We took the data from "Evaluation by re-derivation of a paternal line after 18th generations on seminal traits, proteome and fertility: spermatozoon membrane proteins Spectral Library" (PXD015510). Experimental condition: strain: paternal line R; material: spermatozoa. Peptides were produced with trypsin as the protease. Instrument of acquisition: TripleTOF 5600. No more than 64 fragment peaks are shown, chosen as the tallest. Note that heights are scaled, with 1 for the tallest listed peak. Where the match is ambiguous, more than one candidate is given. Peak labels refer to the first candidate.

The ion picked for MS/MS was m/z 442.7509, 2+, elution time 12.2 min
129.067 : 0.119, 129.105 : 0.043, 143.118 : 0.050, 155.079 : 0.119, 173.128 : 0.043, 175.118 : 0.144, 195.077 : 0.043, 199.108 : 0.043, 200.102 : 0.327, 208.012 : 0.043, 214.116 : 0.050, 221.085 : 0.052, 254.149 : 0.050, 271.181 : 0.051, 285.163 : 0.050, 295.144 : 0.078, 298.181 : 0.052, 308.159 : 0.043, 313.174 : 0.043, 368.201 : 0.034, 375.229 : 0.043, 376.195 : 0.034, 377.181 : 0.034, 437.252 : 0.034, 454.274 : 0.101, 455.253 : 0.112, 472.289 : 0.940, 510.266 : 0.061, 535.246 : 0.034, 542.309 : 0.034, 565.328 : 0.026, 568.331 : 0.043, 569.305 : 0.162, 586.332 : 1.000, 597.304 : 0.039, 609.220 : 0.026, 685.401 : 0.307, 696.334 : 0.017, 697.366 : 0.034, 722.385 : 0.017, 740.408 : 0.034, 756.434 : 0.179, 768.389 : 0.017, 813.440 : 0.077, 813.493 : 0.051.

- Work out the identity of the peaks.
  y1 +R (175.118) | y3 +TV (375.229) | y4 +P (472.289) | y5 +N (586.332) | y6 +V (685.401) | y7 +A (756.434) | b2 +AG (129.067) | b3 +A (200.102) | b6 +VNP (510.266) | y4-H2O (454.274) | y4-NH3 (455.253) | y5-H2O (568.331) | y5-NH3 (569.305) | internal PT (199.108) | internal VN (214.116)

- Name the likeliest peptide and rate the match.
  AGAVNPTVR
Match confidence: 99%